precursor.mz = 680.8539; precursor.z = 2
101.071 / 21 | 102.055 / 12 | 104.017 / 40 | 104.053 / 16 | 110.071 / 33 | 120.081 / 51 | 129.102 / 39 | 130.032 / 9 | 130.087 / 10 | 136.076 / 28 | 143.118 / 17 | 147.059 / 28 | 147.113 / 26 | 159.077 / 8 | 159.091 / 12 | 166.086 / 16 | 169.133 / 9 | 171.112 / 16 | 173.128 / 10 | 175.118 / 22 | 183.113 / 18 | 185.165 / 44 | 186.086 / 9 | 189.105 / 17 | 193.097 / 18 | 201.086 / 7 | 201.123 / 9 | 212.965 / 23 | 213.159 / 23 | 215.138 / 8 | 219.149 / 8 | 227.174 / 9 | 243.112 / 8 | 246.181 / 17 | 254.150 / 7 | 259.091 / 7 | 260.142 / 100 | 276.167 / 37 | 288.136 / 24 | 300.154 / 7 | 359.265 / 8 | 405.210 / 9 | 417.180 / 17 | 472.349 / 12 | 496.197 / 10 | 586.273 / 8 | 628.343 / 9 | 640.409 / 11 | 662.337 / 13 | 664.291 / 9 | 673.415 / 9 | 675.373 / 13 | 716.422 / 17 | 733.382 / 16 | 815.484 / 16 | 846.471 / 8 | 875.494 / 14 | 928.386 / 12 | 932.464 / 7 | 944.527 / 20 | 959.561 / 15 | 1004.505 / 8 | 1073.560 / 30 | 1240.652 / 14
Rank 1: C(pam)LEEVEDLIVK
Chance of being right: 0.99
Theoretical neutral mass: 1359.6956 Da
Precursor mass error: -1.7 ppm
Species: Bos taurus
Precursor neutral mass: 1359.693 Da
Order taken from the database: C1-L2, E6-D7
Peaks accounted for: 102.055 is imm(E) | 129.102 is y1-H2O | 130.087 is y1-NH3 | 147.059 is a1 | 147.113 is y1 | 246.181 is y2 | 260.142 is a2 | 288.136 is b2 | 359.265 is y3 | 417.180 is b3 | 472.349 is y4 | 716.422 is y6 | 815.484 is y7 | 944.527 is y8

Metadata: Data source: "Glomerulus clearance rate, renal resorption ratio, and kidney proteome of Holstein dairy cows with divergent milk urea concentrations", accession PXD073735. Sampled organism(s): Bos taurus. The sample: strain: German Holstein; material: kidney cortex and medulla; medium: total mixed ration, 15% crude protein. Digestion of the proteins employed trypsin. Instrument = Q Exactive HF.